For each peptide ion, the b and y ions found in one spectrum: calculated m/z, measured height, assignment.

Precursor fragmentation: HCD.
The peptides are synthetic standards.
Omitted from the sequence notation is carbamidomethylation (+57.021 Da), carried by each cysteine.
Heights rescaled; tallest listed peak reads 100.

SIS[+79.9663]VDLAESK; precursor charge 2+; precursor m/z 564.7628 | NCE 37
147.113	44	y1+
201.123	21	b2+
234.145	100	y2+
363.187	23	y3+
434.225	35	y4+
547.309	34	y5+
662.336	86	y6+
761.404	17	y7+

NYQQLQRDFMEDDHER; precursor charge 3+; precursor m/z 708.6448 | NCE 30
175.119	10	y1+
221.114	3	y3++
278.114	18	b2+
278.627	2	y4++
304.162	3	y2+
336.141	3	y5++
400.662	3	y6++
406.172	17	b3+
441.220	34	y3+
466.182	5	y7++
523.754	7	b8++
534.231	5	b4+
539.717	3	y8++
556.247	17	y4+
647.315	3	b5+
671.274	21	y5+
675.281	19	y10++
739.310	28	y11++
795.852	45	y12++
800.317	26	y6+
842.357	2	b13++
859.881	77	y13++
923.910	100	y14++
931.357	17	y7+
1005.442	8	y15++
1046.501	6	b8+
1078.426	6	y8+

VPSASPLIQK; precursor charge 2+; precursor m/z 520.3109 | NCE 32
147.113	6	y1+
197.128	9	b2+
275.171	8	y2+
284.160	2	b3+
299.700	1	y5++
355.198	1	b4+
388.255	5	y3+
442.230	2	b5+
470.777	100	y9++
598.392	18	y5+
652.366	3	b7+
685.424	13	y6+
756.461	17	y7+
765.451	1	b8+
843.493	44	y8+
940.546	10	y9+

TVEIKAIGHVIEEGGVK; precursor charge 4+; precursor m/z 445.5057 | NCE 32
147.113	61	y1+
201.123	65	b2+
246.181	7	y2+
303.203	6	y3+
317.187	3	b9+++
330.166	17	b3+
360.224	31	y4+
475.277	18	b9++
483.952	10	y14+++
484.264	20	y9++
489.267	22	y5+
512.775	20	y10++
524.811	5	b10++
526.966	12	y15+++
559.989	29	y16+++
569.317	18	y11++
604.835	47	y12++
618.309	60	y6+
642.382	3	b6+
668.883	43	y13++
725.425	18	y14++
731.393	100	y7+
738.906	3	b14++
789.946	5	y15++
830.462	37	y8+
949.547	5	b9+
967.521	3	y9+
1024.542	10	y10+
1137.626	4	y11+

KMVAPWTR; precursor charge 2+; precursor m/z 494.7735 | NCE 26
175.119	4	y1+
260.143	9	b2+
280.153	2	y4++
359.211	8	b3+
430.248	11	b4+
559.299	46	y4+
630.336	46	y5+
729.404	100	y6+
860.445	90	y7+